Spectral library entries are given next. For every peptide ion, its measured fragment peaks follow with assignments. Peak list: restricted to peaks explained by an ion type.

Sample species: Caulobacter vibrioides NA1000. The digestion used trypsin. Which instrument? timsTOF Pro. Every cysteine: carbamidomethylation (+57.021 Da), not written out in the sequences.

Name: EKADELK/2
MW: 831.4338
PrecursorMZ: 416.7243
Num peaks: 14
240.133 4 b2-H2O
316.113 14 int ADE
329.181 5 b3
343.688 9 y6-NH3^2
371.227 14 y3-H2O
389.239 7 y3
407.721 18 prec-H2O^2
426.202 22 b4-H2O
427.183 8 b4-NH3
444.208 10 b4
504.263 25 y4
555.234 11 b5-H2O
557.293 11 y5-H2O
575.301 100 y5
Confidence in the match: 95%

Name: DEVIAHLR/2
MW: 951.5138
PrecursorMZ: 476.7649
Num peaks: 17
217.083 12 a2
245.078 17 b2
288.203 3 y2
322.188 9 int IAH
326.132 1 b3-H2O
344.144 10 b3
354.728 2 y6^2
408.236 3 y3-NH3
425.262 17 y3
435.272 3 int IAHL
479.274 4 y4-NH3
496.299 85 y4
528.260 4 b5
592.353 9 y5-NH3
609.382 100 y5
708.453 38 y6
819.486 3 y7-H2O
Confidence in the match: 99%

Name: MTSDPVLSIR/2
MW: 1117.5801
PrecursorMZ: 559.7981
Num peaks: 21
205.098 2 a2
288.200 2 y2
302.113 1 b3-H2O
375.236 11 y3
400.240 7 y7^2
417.139 1 b4-H2O
435.158 10 b4
485.267 2 y9-H2O^2
488.317 15 y4
494.279 4 y9^2
550.792 3 prec-H2O^2
587.390 12 y5
613.261 2 b6-H2O
666.432 2 y6-H2O
667.414 4 y6-NH3
684.440 100 y6
799.469 32 y7
868.479 3 y8-H2O
886.503 45 y8
987.548 30 y9
1118.592 4 prec
Confidence in the match: 99%

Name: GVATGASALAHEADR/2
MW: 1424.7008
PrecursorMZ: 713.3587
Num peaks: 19
368.194 4 b5-H2O
439.228 3 b6-H2O
457.235 3 b6
490.219 9 y4
544.274 7 b7
597.293 4 b8-H2O
615.315 4 b8
627.288 18 y5
698.325 30 y6
799.424 2 b10
811.411 11 y7
882.448 8 y8
969.471 26 y9
1040.501 8 y10
1097.540 22 y11
1198.577 37 y12
1251.596 2 b14
1269.614 35 y13
1425.708 100 prec
Confidence in the match: 99%